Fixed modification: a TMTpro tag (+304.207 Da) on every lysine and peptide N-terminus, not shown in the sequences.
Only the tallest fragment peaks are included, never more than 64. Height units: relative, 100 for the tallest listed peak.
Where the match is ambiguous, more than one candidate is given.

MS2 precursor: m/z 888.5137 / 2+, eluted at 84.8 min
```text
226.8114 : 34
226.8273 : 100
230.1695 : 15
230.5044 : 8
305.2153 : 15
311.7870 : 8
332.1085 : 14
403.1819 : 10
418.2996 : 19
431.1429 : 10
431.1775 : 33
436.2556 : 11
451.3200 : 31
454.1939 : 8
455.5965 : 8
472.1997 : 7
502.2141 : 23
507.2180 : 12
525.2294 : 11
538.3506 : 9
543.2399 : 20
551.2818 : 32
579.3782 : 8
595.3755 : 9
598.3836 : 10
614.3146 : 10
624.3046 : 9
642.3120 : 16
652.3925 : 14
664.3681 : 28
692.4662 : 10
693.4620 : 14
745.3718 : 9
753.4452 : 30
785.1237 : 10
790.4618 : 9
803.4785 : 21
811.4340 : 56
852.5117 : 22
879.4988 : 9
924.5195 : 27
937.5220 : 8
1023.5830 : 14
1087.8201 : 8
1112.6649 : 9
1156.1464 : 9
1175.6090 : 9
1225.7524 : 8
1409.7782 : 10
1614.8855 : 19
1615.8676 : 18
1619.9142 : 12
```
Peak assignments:
451.32	y1
538.35	y2
595.38	y3
652.39	y4
753.45	y5
852.51	y6
1112.66	y8
1225.75	y9
436.26	b1
551.28	b2
664.37	b3
811.43	b4
924.52	b5
1023.58	b6
305.22	cleaved tag
Possible identities:
1. MDLFIVTGGSK, near certain, 99%
Modifications: only the fixed ones
Intensity explained: 36%
Bonds covered: 10 of 10
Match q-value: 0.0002
Source protein: Short-chain dehydrogenase (Bd0327, Q6MQX5)
Protein's organism: Bdellovibrio bacteriovorus
Order taken from the database: none

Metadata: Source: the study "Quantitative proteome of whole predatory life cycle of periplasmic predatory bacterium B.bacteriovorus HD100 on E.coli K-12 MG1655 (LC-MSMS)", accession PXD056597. Sample species: Bdellovibrio bacteriovorus HD100. The sample: strain: HD100 and K-12 MG1655; material: cell pellet; genotype: wild type; medium: Ca/HEPES buffer. The enzyme used for digestion was trypsin. Data were collected on Orbitrap Fusion Lumos.